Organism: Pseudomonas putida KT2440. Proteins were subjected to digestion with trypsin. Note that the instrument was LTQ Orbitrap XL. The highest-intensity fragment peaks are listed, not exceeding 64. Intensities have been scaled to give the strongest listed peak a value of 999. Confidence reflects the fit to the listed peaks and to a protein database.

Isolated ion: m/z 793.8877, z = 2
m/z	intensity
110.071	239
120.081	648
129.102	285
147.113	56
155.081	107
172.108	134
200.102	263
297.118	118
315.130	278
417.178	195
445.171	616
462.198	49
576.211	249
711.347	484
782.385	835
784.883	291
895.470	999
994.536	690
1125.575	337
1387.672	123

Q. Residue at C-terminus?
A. Lysine [K].

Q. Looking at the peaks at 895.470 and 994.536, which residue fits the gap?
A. Gap 99.066: valine (V), residue mass 99.068.

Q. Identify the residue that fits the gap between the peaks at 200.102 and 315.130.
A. The spacing comes out at 115.028. That corresponds to aspartate (D), residue mass 115.027.

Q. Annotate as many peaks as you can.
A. Imm-F at 120.081, y1-H2O at 129.102, y1 at 147.113, a2 at 172.108, b2 at 200.102, b3-H2O at 297.118, b3 at 315.130, b4-NH3 at 445.171, b4 at 462.198, b5-NH3 at 576.211, y6 at 711.347, y7 at 782.385, prec-H2O^2+ at 784.883, y8 at 895.470, y9 at 994.536, y10 at 1125.575, y12 at 1387.672

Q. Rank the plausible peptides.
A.
1. QADFMVIAGTC(cam)FVK 99%

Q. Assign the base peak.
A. You are looking at y8 at m/z 895.470, which corresponds to the last 8 residues (IAGTCFVK), charge 1+.